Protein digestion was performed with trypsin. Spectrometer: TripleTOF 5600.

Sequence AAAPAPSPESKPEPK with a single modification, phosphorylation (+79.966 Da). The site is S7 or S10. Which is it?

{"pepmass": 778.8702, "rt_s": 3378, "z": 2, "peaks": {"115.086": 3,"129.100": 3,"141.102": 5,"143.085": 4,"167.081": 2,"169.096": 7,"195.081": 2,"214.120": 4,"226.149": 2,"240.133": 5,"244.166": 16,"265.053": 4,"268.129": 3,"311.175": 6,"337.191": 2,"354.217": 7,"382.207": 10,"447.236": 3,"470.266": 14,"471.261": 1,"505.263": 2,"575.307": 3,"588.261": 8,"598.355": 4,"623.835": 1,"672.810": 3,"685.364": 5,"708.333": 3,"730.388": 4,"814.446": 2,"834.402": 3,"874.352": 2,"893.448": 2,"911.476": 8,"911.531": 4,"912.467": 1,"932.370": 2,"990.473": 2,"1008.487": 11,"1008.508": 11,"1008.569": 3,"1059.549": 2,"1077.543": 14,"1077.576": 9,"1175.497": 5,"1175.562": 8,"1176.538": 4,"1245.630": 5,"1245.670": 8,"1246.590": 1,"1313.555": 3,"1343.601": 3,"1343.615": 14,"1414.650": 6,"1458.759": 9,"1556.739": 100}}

With the modification at S7, the peptide reads AAAPAPS[+79.9663]PESKPEPK. ion(s): y7 at 814.446 and y8 at 911.476 | fits: S7 | does not fit: S10.

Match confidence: highly likely
Peak assignments: y2 +PK at 244.166, y4 +PE at 470.266, y5 +K at 598.355, y7 +ES at 814.446, y8 +P at 911.476, y10^2 +PS[+79.9663] at 588.261, y11 +A at 1246.590, y12 +P at 1343.615, y13 +A at 1414.650, b3 +AAA at 214.120, b4 +P at 311.175, b5 +A at 382.207, b13 at 1313.555, y8-H2O^2 at 447.236, y10-H3PO4 at 1077.543, y12-H3PO4 at 1245.630, a2 at 115.086, parent at 1556.739, internal AAP at 240.133